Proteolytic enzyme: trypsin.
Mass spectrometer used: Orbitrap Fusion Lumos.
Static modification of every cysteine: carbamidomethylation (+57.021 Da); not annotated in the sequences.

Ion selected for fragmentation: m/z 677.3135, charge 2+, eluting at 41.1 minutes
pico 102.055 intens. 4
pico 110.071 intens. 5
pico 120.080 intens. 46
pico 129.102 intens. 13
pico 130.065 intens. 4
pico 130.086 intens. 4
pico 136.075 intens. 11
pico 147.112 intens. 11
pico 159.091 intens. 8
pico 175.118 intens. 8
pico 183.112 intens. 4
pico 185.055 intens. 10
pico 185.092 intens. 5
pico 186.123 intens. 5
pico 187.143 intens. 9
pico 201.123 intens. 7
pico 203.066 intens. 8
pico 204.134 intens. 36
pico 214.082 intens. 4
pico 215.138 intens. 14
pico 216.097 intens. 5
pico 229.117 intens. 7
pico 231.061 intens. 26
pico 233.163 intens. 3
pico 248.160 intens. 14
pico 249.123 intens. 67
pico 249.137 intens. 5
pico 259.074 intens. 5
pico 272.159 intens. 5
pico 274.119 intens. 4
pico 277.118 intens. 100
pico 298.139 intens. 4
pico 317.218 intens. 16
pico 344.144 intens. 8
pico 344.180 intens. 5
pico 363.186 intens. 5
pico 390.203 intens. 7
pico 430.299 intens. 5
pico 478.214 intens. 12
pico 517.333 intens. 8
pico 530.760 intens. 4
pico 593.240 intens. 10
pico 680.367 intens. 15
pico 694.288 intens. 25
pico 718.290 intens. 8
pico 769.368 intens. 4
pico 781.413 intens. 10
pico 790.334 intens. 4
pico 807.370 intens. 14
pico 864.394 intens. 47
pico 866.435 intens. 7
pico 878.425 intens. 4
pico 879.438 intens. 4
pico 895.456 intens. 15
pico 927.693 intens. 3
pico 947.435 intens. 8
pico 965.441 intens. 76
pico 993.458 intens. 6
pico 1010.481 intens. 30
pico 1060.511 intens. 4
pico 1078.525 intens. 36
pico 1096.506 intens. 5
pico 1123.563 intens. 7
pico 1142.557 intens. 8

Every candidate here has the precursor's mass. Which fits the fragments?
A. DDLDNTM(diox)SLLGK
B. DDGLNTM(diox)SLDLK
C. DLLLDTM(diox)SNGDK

Which one? A, DDLDNTM(diox)SLLGK.

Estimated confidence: probable
Interpreted peaks: 204.134 y2; 1010.481 y9; 231.061 b2; 317.218 y3; 680.367 y6; 895.456 y8; 129.102 y1-18; 147.112 y1; 781.413 y7; 517.333 y5; 203.066 a2; 344.144 b3; 1123.563 y10; 993.458 y9-17; 430.299 y4; 186.123 y2-18; 878.425 y8-17; 130.086 y1-17